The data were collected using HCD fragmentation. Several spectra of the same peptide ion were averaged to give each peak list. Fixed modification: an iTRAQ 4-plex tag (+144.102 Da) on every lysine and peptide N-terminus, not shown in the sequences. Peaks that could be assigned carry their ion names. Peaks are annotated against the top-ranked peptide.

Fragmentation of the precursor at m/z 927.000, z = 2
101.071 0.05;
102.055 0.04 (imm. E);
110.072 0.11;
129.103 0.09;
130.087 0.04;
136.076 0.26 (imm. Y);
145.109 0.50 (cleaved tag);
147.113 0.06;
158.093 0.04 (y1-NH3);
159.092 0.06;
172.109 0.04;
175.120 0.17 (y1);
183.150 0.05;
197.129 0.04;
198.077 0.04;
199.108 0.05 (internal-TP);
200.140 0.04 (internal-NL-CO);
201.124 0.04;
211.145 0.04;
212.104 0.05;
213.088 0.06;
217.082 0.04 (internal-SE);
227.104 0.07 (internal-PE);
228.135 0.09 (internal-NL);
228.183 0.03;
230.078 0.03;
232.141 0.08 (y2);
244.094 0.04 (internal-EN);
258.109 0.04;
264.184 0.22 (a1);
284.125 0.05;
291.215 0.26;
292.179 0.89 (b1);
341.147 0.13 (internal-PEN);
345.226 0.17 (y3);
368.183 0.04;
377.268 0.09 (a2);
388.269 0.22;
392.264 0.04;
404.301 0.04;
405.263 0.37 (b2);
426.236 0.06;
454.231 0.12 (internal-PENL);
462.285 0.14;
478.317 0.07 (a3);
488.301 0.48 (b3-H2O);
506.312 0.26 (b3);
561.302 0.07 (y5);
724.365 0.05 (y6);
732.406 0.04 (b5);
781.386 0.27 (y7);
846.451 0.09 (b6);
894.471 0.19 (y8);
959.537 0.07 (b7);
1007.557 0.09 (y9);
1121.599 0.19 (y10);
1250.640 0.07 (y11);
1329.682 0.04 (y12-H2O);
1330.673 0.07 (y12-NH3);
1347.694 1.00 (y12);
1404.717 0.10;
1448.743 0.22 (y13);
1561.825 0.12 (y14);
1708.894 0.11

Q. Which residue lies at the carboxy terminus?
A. R, arginine.

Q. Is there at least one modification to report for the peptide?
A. No, nothing to report.

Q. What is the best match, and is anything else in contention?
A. {"FITPENLIGYSEIGR": 0.99}